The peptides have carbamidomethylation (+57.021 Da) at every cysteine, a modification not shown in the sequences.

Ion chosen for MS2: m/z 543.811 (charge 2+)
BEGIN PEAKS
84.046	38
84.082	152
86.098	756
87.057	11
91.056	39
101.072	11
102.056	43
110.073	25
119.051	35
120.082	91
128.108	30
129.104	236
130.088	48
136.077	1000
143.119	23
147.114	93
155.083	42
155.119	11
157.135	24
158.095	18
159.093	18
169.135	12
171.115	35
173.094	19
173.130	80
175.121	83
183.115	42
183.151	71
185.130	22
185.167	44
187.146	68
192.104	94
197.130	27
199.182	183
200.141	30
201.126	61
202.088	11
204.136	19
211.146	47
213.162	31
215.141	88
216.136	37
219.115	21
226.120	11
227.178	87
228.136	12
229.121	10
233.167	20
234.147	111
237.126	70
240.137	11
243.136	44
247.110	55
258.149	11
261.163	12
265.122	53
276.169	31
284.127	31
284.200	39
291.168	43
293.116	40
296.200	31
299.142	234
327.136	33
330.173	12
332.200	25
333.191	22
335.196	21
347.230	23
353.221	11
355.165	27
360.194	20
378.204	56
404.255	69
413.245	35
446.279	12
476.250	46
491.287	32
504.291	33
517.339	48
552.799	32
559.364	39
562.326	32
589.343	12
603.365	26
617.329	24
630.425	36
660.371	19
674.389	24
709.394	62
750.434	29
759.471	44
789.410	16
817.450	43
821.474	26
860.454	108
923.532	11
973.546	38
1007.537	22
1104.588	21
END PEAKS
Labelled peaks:
- 147.11: y1 +K
- 404.26: y3 +EK
- 517.34: y4 +L
- 860.45: y7 +NNN[Deamidated]
- 973.55: y8 +I
- 227.18: b2 +II
- 129.10: y1-H2O
- 130.09: y1-NH3
- 199.18: a2
- 84.05: imm. E-H2O
- 84.08: imm. K-NH3
- 86.10: imm. L/I
- 87.06: imm. N
- 102.06: imm. E
Proposed sequence: IINNN[Deamidated]LEKK
Confidence in the match: 40%
Other candidates: IINN[Deamidated]NLEKK, 30%; IIN[Deamidated]NNLEKK, 25%

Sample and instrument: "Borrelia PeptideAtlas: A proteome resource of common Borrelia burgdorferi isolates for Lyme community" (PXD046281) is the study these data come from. Material from Borreliella burgdorferi was analysed. Sample details: strain: B31; time: stationary phase; method: Q Exactive.